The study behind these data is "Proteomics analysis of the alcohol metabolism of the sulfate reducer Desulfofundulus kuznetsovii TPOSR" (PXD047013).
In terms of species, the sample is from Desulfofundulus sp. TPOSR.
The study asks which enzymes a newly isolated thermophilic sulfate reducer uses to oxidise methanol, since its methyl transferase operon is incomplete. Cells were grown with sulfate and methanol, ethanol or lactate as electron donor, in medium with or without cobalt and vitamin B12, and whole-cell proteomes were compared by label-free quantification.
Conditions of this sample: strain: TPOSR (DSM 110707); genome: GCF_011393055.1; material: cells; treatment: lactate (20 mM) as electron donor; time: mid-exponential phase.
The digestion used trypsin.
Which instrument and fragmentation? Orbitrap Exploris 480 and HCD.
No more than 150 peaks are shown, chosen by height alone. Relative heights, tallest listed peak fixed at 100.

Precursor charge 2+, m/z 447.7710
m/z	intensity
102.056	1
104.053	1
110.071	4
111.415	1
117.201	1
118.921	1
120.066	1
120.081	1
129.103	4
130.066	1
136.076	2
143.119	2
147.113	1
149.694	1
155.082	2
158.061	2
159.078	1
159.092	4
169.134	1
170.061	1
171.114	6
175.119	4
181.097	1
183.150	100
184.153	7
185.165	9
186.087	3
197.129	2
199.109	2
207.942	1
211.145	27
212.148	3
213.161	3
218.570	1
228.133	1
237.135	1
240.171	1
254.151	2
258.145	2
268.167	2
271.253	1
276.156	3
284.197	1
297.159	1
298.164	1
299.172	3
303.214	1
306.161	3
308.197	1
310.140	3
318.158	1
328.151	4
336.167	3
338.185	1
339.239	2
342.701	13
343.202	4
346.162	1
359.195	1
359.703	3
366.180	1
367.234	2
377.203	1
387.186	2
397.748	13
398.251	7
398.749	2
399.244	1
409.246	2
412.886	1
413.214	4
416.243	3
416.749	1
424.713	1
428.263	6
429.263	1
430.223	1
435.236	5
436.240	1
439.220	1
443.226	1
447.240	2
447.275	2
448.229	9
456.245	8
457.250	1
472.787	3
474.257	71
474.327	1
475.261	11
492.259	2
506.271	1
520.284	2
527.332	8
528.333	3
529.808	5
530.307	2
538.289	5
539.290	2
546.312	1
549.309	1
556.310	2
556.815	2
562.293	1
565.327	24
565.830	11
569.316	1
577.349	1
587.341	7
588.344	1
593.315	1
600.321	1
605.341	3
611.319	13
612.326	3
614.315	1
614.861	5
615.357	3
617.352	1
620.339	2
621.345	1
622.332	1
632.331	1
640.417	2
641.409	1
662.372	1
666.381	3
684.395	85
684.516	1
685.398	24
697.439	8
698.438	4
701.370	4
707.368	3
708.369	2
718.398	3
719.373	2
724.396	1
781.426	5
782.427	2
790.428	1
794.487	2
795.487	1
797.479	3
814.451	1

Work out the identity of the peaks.
147.113 -> y1 +K, 276.156 -> y2 +E, 377.203 -> y3 +T, 474.257 -> y4 +P, 587.341 -> y5 +L, 684.395 -> y6 +P, 342.701 -> y6(2+), 797.479 -> y7 +I, 399.244 -> y7(2+), 211.145 -> b2 +PI, 308.197 -> b3 +P, 129.103 -> y1-H2O, 258.145 -> y2-H2O, 359.195 -> y3-H2O, 456.245 -> y4-H2O, 666.381 -> y6-H2O, 183.150 -> a2, 171.114 -> int PT-CO, 181.097 -> int PT-H2O, 199.109 -> int PT, 310.140 -> int PTE-H2O, 328.151 -> int PTE, 409.246 -> int PLPT, 538.289 -> int PLPTE, 102.056 -> imm. E, 184.153 -> a2 M+1, 212.148 -> b2 M+1, 343.202 -> y6(2+) M+1, 457.250 -> y4-H2O M+1, 475.261 -> y4 M+1, 539.290 -> int PLPTE M+1, 588.344 -> y5 M+1, 685.398 -> y6 M+1

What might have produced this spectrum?
PIPLPTEK
Confidence in the match: 99%

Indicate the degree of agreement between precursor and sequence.
Theory gives m/z 447.7684; the error is then +5.8 ppm.

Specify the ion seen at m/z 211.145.
m/z 211.145 corresponds to b2, i.e. the first 2 residues (PI), charge 1+.